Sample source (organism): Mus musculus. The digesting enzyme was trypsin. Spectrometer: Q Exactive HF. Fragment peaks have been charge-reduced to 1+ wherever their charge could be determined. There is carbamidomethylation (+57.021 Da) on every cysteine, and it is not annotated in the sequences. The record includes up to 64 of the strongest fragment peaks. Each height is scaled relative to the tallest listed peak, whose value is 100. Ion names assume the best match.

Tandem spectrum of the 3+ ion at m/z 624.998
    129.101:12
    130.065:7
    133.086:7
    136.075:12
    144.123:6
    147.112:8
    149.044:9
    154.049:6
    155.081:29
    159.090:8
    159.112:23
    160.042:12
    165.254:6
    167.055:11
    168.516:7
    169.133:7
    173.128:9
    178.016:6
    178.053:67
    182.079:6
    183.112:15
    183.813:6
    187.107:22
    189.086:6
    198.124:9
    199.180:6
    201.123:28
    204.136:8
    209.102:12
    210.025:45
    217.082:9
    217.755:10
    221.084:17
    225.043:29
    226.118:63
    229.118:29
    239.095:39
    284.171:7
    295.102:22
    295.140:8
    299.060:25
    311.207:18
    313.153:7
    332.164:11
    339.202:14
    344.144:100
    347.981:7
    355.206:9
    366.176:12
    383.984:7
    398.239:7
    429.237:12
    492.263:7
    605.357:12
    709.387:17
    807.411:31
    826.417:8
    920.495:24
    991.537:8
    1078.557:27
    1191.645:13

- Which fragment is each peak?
  147.112 y1 +K
284.171 y2 +H
355.206 y3 +A
492.263 y4 +H
605.357 y5 +L
807.411 y7 +SD
920.495 y8 +L
991.537 y9 +A
1078.557 y10 +S
1191.645 y11 +L
229.118 b2 +LD
344.144 b3 +D
129.101 y1-H2O
201.123 a2
226.118 int. PGA
339.202 int. LPGA
366.176 int. DLH

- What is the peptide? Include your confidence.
  1. LDDLPGALSALSDLHAHK, probability 99%

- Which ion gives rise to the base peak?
  You are looking at b3 at m/z 344.144, which corresponds to the first 3 residues (LDD), charge 1+.

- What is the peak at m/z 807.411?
  What appears at m/z 807.411 is y7, namely the last 7 residues (SDLHAHK), charge 1+.